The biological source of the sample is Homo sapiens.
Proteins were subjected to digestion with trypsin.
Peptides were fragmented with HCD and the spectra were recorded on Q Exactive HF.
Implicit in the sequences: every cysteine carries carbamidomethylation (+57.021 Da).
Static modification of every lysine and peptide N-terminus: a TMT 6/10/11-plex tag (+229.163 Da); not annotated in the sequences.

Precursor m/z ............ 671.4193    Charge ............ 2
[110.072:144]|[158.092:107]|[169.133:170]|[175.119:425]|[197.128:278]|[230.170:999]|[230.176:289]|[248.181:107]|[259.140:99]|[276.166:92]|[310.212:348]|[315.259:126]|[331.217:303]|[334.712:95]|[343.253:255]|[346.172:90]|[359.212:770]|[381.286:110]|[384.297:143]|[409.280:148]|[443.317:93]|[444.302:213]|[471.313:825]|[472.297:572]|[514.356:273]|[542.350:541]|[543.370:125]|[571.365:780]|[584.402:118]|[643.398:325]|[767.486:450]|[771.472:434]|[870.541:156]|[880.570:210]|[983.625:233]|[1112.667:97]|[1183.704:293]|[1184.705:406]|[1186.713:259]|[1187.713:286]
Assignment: EIVPVLVSTR
ID confidence: confident
Formula: C58[13C]4H109N14[15N]O17
Monoisotopic mass: 1340.8230 Da
Mass error: +0.7 ppm
Backbone bonds with an ion: 7 of 9
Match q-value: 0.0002
Organism: Homo sapiens
Neutral mass: 1340.824 Da
Order not shown by the fragments: P4-V5, V7-S8
Peak assignments: {"y1-NH3": 158.092, "VP-CO internal": 169.133, "y1": 175.119, "VP internal": 197.128, "tag ion": 230.170, "y2-NH3": 259.140, "y2": 276.166, "IVP internal": 310.212, "a1": 331.217, "y3-NH3": 346.172, "b1": 359.212, "IVPV internal": 409.280, "a2": 444.302, "b2": 472.297, "a3": 543.370, "b3": 571.365, "b5": 767.486, "y7": 771.472, "y8": 870.541, "b6": 880.570, "y9": 983.625}